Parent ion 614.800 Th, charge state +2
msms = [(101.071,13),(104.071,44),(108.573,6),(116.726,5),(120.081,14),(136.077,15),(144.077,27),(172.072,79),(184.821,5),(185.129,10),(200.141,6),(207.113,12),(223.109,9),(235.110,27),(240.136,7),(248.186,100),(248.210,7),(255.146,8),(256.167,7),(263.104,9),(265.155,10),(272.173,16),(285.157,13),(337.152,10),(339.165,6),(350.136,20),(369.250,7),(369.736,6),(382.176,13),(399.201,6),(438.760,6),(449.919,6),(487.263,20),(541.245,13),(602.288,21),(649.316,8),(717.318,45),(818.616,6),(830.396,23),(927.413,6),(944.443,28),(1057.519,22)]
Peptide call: (carb)-QLNIDDTNPR
Assignment confidence: fairly confident, 90%
Monoisotopic mass: 1227.5844 Da
Share of listed intensity explained: 47%
Bonds covered: 7 of 9
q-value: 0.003
Fragment annotation:
- imm(Q), 101.071
- a1, 144.077
- b1, 172.072
- y2-NH3, 255.146
- y2, 272.173
- b2, 285.157
- b3-NH3, 382.176
- b3, 399.201
- y4, 487.263
- y5, 602.288
- y6, 717.318
- y7, 830.396
- y8-NH3, 927.413
- y8, 944.443
- y9, 1057.519

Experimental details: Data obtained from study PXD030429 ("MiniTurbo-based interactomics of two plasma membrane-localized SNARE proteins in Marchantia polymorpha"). Organism of origin: Marchantia polymorpha. Enzyme: trypsin. The peptide ions were fragmented by HCD; the mass spectrometer was Q Exactive.